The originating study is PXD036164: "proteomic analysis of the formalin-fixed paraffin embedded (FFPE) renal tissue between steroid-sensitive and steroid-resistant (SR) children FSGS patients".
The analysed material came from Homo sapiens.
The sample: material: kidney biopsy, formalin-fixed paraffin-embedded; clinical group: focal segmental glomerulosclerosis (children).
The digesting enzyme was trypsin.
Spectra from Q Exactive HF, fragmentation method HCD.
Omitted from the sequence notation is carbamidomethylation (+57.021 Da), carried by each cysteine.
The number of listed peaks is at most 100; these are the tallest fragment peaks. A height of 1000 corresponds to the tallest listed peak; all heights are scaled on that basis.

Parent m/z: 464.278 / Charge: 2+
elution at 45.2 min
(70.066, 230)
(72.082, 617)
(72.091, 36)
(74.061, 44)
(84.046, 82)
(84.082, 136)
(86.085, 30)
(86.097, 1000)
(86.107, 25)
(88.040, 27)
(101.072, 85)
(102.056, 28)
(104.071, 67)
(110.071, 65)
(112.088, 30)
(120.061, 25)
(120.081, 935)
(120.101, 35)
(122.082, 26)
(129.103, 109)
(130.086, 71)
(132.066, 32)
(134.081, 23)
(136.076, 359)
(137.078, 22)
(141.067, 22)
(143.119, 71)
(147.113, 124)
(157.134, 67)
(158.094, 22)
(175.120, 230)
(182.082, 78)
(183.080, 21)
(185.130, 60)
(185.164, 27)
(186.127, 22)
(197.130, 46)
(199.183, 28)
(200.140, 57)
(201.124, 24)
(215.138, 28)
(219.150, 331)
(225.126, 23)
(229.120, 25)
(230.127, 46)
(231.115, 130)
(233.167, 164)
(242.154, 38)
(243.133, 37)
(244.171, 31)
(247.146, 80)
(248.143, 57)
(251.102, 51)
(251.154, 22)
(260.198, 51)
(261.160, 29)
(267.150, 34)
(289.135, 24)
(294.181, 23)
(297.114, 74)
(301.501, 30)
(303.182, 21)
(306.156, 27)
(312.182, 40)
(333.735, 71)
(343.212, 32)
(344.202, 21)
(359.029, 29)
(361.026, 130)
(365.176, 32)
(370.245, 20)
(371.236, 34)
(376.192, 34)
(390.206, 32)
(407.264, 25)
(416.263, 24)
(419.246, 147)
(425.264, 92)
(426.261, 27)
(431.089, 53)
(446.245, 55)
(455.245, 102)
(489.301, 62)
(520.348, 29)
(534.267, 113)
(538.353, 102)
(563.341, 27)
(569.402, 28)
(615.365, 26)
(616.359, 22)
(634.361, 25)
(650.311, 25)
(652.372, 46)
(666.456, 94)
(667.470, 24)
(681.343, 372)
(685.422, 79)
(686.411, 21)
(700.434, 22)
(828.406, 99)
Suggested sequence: (fo)-TIFLLHR - about even
Neutral mass: 926.541 Da
Fragment annotation: imm T (74.06) | imm L/I (86.10) | a1 (102.06) | imm H (110.07) | imm R-17 (112.09) | imm F (120.08) | y1-17 (158.09) | y1 (175.12) | a2 (215.14) | b2-18 (225.13) | b2 (243.13) | y4-17^2+ (261.16) | y2 (312.18) | y5^2+ (343.21) | b3 (390.21) | y3 (425.26) | y4 (538.35) | b5 (616.36) | y5 (685.42)